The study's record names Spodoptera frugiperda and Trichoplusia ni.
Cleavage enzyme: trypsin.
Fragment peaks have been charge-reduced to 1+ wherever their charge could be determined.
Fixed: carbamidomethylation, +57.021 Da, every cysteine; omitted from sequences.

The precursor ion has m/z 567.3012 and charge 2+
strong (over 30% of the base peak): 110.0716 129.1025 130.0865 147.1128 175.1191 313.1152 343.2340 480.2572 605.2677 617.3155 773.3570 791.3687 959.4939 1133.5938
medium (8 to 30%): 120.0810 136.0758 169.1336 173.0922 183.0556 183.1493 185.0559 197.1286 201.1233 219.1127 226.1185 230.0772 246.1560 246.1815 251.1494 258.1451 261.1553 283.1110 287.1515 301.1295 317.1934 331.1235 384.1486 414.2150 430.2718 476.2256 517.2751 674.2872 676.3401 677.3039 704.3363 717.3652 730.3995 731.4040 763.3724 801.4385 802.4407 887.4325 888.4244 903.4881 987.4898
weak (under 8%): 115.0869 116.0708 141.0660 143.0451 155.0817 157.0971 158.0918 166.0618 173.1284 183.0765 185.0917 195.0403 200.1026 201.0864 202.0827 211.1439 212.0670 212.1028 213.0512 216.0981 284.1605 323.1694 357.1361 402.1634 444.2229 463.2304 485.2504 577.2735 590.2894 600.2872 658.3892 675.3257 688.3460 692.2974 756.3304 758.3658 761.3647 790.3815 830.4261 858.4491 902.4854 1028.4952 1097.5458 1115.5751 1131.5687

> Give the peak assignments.
y1 147.1128, b7 791.3687, precursor 1133.5938, b7-H2O 773.3570, y1-H2O 129.1025, y1-NH3 130.0865, a9 959.4939, y3 343.2340, b5 605.2677, a7 763.3724, b6 704.3363, b4 476.2256, b9 987.4898, b8 888.4244, immonium F 120.0810, a6 676.3401, y2 246.1815, b2-NH3 287.1515, int. VSP 284.1605, y8 830.4261, a5 577.2735

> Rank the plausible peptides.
{"FRGDEVSPVK": "secure, 99%"}

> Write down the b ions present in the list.
b4, b5, b6, b7, b8 and b9.

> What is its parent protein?
Serine palmitoyltransferase 1 (LOC118272563, A0A9R0EEP8, Spodoptera frugiperda), residues 355 to 364 (other genes whose proteins hold it: 1).

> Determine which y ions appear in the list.
y1, y2, y3 and y8.